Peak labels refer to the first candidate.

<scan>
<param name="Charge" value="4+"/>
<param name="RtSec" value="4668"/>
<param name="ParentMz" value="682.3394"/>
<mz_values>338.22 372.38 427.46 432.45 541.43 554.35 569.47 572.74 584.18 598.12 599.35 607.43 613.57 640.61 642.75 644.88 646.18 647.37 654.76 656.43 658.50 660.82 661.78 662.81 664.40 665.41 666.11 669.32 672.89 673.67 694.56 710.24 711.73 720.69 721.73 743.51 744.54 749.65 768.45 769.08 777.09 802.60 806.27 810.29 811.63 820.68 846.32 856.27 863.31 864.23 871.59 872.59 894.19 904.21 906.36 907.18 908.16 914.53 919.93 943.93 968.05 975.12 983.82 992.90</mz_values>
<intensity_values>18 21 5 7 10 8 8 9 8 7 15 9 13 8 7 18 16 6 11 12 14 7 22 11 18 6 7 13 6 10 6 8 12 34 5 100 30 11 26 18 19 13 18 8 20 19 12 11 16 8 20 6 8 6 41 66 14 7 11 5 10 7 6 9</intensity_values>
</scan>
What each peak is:
mz,ion
743.51,y6
372.38,y6 2+
871.59,y7 +Q
710.24,y12 2+
654.76,b12 2+
720.69,b13 2+ +M
777.09,b14 2+ +L
820.68,b15 2+ +S
992.90,b18 2+ +SEQ
664.40,b6-H2O
811.63,b15-H2O 2+
744.54,y6 13C
872.59,y7 13C
Possible identities:
- QLGMDHALEEALMLSSEQPPLNFR [90%]
Mods: none | Elemental formula: C118H188N32O38S2 | Mass error: +3.0 ppm | Explained intensity: 34% | Bonds covered: 6 of 23 | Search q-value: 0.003 | From protein: Uncharacterized protein (Tb10.389.1710, Q389D7) | Position in protein: 102-125 | Measured neutral mass: 2725.328 Da

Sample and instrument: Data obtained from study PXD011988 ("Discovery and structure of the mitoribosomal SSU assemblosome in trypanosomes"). The sample is from Trypanosoma brucei brucei TREU927. Sample conditions: strain: TREU927; material: affinity-purified mitoribosomal small subunit assembly intermediate. Digestion protease: trypsin. Instrument: LTQ Orbitrap Elite. Expect fragment mass errors of up to 0.5 m/z.